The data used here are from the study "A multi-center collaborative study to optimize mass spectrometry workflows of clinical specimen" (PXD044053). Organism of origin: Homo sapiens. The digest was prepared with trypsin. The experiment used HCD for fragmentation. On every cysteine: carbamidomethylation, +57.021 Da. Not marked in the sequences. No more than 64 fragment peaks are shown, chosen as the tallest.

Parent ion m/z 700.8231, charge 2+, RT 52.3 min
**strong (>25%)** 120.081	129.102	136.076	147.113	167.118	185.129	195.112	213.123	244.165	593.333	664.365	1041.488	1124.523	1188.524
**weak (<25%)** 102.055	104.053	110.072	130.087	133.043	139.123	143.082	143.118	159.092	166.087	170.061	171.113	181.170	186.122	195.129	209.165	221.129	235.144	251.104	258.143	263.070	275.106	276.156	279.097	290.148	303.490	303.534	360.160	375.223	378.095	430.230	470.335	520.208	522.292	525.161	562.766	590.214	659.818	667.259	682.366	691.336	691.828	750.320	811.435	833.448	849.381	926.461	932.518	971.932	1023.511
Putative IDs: {"[+42.0106]-AVM[+15.9949]DDFAAFVEK": "strong, 85%"}
Molecular formula: C63H93N13O21S
Calculated mass: 1399.6330 Da
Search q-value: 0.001
From protein: Albumin (ALB, P02768)
Residues: 570-581
Taxon: Homo sapiens
Residues the ladder does not order: A1-V2
Peak annotations: 102.055: immonium E | 104.053: immonium M | 120.081: immonium F | 129.102: y1-H2O+ | 130.087: y1-NH3+ | 143.082: int(AA) | 147.113: y1+ | 185.129: a2+ | 195.112: b2-H2O+ | 213.123: b2+ | 258.143: y2-H2O+ | 263.070: int(M[+15.9949]D) | 276.156: y2+ | 290.148: int(FAA) | 360.160: b3+ | 375.223: y3+ | 378.095: int(M[+15.9949]DD) | 522.292: y4+ | 590.214: b5+ | 593.333: y5+ | 664.365: y6+ | 811.435: y7+ | 926.461: y8+ | 1041.488: y9+ | 1124.523: y10-CH4SO+ | 1188.524: y10+